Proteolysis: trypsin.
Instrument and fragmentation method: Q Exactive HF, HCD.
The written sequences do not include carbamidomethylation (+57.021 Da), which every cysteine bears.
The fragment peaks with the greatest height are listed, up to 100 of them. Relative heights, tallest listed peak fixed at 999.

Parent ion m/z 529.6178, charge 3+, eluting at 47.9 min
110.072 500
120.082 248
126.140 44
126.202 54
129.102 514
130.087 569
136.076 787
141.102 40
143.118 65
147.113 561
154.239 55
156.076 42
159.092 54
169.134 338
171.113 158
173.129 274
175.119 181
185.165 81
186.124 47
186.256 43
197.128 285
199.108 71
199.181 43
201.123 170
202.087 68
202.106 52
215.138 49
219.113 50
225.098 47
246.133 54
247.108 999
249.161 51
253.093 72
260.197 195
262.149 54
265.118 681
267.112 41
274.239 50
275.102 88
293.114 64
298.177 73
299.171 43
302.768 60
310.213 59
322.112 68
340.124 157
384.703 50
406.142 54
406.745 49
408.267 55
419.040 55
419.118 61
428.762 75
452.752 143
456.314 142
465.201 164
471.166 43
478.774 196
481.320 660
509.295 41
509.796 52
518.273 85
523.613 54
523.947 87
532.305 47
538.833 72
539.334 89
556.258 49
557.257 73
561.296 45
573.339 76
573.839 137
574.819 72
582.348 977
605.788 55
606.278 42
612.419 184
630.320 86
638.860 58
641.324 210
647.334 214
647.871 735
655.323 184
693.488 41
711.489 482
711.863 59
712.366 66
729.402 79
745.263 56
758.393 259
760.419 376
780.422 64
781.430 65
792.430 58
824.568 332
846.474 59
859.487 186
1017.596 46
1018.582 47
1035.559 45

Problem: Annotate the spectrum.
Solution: 147.113 = y1, 260.197 = y2, 456.314 = y4, 612.419 = y5, 711.489 = y6, 824.568 = y7, 481.320 = y8^2+, 538.833 = y9^2+, 582.348 = y10^2+, 647.871 = y11^2+, 729.402 = y12^2+, 293.114 = b2, 129.102 = y1-H2O, 130.087 = y1-NH3, 573.339 = y10-H2O^2+, 573.839 = y10-NH3^2+, 638.860 = y11-H2O^2+, 275.102 = b2-H2O, 406.142 = b3-H2O, 745.263 = b6-H2O, 557.257 = b9-H2O^2+, 605.788 = b10-H2O^2+, 606.278 = b10-NH3^2+, 655.323 = b11-H2O^2+, 711.863 = b12-H2O^2+, 265.118 = a2, 523.613 = p-H2O^3+, 523.947 = p-NH3^3+, 169.134 = int PV-CO, 197.128 = int PV, 225.098 = int DH-CO, 253.093 = int DH, 310.213 = int PVL, 340.124 = int SDH, 471.166 = int MSDH, 110.072 = imm H, 136.076 = imm Y, 539.334 = y9^2+ 13C, 712.366 = b12-H2O^2+ 13C

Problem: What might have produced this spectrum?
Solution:
1) EYMSDHLVRPVLK (very strong)

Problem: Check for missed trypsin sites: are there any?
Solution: Zero missed sites.

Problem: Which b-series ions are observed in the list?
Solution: b2.

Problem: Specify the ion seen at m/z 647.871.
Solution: m/z 647.871 is assigned as y11^2+, that is, the last 11 residues (MSDHLVRPVLK), charge 2+.